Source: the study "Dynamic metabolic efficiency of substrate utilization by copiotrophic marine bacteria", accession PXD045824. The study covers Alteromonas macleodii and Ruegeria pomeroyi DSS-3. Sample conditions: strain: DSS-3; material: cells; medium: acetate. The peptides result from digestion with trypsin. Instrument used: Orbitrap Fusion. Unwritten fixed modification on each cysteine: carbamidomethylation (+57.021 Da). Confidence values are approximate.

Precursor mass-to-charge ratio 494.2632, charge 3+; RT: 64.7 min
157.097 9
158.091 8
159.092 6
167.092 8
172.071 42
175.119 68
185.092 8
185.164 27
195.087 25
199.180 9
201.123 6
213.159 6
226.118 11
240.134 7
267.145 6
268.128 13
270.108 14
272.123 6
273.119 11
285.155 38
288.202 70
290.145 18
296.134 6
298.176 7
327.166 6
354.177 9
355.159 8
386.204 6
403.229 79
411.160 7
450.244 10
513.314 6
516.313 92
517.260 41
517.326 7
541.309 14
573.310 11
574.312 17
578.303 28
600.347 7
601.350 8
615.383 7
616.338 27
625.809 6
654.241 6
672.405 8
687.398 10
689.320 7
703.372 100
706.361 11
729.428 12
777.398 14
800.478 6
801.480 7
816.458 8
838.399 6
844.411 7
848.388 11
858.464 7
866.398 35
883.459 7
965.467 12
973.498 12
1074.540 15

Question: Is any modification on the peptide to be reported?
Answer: No reportable modification.

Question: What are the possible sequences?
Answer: VIGHTDEGGVILDR
Reliability: 99%

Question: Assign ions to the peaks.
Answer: 158.091: y(1)-17, 175.119: y(1), 185.164: a(2), 213.159: b(2), 273.119: y(2)-17, 290.145: y(2), 296.134: int. GHT, 386.204: y(3)-17, 403.229: y(3), 411.160: int. GHTD, 516.313: y(4), 615.383: y(5), 625.809: y(12)-18^2+, 672.405: y(6), 729.428: y(7), 838.399: a(9), 848.388: b(9)-18, 858.464: y(8), 866.398: b(9), 965.467: b(10), 973.498: y(9), 1074.540: y(10)

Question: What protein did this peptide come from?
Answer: Alanine--tRNA ligase (SPO1923, Q5LS47, Ruegeria pomeroyi), residues 20 to 33.

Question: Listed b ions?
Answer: b2, b9 and b10.